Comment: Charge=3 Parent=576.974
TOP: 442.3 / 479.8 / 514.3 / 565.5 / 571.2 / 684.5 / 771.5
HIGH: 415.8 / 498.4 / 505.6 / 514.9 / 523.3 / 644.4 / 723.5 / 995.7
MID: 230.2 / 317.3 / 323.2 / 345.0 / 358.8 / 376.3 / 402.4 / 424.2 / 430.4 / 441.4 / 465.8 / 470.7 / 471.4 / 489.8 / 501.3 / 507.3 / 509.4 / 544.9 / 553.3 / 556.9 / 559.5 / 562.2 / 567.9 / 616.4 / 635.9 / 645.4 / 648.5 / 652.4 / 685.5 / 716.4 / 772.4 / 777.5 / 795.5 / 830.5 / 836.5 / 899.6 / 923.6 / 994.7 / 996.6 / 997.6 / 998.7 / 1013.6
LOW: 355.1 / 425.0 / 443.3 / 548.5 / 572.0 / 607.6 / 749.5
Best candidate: (tmt)-MHFANQSIEPLGR
Estimated confidence: 99%
Molecular formula: C73[13C]4H122N21[15N]O21S
Theoretical neutral mass: 1727.8980 Da
Matched intensity: 51%
Protein match: Cilia- and flagella-associated protein 36 (CFAP36, Q96G28)
Protein positions: 217-229
Peak identities:
y(4) 442.3
y(6) 684.5
y(7) 771.5
y(8) 899.6
y(9) 1013.6
y(9)^2 507.3
y(11)^2 616.4
b(2) 498.4
b(3)^2 323.2
b(4) 716.4
b(4)^2 358.8
b(5) 830.5
b(5)^2 415.8
b(6)^2 479.8
b(7)^2 523.3
b(9)^2 644.4
b(11)^2 749.5
y(5)-H2O 553.3
y(8)-H2O^2 441.4
b(7)-H2O^2 514.3
y(4) isotope 443.3
y(6) isotope 685.5
y(7) isotope 772.4

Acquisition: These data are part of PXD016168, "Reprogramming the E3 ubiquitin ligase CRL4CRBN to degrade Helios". The sample was taken from Homo sapiens. Sample conditions: run type: fraction series; strain: Jurkat; material: cells; health: T-cell acute lymphoblastic leukemia cell line; time: 4 hours; tmt channels: vehicle (DMSO) x3, ALV1 1 µM, ALV2 1 µM; fraction: 11. Digestion of the proteins employed trypsin. Fragmentation was carried out by CID, with Orbitrap Fusion Lumos as the instrument. Fragment m/z values are accurate only to about 0.5.